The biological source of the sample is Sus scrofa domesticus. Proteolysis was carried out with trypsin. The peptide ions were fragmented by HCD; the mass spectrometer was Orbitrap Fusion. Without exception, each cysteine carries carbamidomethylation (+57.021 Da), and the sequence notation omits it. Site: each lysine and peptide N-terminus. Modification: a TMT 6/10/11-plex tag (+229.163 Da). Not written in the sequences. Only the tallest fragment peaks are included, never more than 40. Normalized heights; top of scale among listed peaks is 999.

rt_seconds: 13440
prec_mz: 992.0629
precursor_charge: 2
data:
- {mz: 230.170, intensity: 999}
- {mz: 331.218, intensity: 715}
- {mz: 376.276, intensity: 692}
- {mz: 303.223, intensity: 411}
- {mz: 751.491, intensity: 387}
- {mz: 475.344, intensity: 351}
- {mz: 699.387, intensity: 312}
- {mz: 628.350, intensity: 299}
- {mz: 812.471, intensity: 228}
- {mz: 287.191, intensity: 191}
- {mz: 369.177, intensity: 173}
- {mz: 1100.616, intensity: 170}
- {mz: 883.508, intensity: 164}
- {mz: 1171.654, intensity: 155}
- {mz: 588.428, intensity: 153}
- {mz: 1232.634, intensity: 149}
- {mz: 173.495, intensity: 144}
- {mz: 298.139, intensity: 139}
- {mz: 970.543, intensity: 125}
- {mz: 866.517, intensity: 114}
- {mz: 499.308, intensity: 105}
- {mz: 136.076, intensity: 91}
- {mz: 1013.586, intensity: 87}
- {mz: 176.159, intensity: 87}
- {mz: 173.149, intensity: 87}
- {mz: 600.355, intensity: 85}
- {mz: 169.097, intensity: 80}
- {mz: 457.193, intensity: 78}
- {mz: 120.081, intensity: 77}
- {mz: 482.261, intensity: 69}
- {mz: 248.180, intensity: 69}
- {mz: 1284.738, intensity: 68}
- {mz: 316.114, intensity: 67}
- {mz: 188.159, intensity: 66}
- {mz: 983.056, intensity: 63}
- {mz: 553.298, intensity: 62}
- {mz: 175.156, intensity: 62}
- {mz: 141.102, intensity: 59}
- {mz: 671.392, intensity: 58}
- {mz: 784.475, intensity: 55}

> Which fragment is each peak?
120.081 -> imm. F; 136.076 -> imm. Y; 141.102 -> internal PA-CO; 169.097 -> internal PA; 230.170 -> cleaved tag; 298.139 -> internal PAE; 303.223 -> a1; 331.218 -> b1; 369.177 -> internal PAEA; 376.276 -> y1; 475.344 -> y2; 482.261 -> internal PAEAL; 499.308 -> b3; 553.298 -> internal PAEALA; 588.428 -> y3; 600.355 -> a4; 628.350 -> b4; 671.392 -> a5; 699.387 -> b5; 751.491 -> y4; 784.475 -> a6; 812.471 -> b6; 866.517 -> y5; 883.508 -> b7; 970.543 -> b8; 983.056 -> prec-H2O(2+); 1013.586 -> y6; 1100.616 -> y7; 1171.654 -> y8; 1232.634 -> b10; 1284.738 -> y9

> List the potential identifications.
TPAEALASFDYIVK
Conf.: near certain, 99%
Other possibilities: none found

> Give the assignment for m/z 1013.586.
The m/z 1013.586 peak is y6, meaning the last 6 residues (FDYIVK), charge 1+.